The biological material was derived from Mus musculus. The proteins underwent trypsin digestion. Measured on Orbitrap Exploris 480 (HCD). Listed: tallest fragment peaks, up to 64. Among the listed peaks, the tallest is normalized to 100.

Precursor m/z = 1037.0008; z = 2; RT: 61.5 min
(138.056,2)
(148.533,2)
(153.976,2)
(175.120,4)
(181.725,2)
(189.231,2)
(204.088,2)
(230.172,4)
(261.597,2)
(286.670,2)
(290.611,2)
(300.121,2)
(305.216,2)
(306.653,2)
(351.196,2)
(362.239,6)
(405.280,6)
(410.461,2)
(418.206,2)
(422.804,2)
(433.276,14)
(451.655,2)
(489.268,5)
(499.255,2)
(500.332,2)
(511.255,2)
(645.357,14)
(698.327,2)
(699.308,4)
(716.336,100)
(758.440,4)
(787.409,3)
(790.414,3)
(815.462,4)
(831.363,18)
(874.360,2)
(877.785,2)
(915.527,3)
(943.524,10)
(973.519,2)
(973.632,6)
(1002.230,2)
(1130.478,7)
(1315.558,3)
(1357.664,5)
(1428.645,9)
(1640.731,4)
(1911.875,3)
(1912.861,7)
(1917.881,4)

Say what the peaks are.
{"175.120": "y1 +R", "418.206": "y4 +GGE", "716.336": "y7 +PNS", "831.363": "y8 +D", "1130.478": "y11 +PSD", "1315.558": "y13 +GQ", "1428.645": "y14 +L", "1640.731": "y16 +PD", "362.239": "b1 +[+304.2071]-G", "433.276": "b2 +A", "645.357": "b4 +PD", "758.440": "b5 +L", "815.462": "b6 +G", "943.524": "b7 +Q", "1357.664": "b11", "698.327": "y7-H2O", "699.308": "y7-NH3", "405.280": "a2", "915.527": "a7", "300.121": "int(PSD)", "511.255": "int(PDLGQ)", "305.216": "whole tag"}

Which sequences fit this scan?
[+304.2071]-GAPDLGQPSDDPNSGGER (prob. 99%)

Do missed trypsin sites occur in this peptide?
It has none.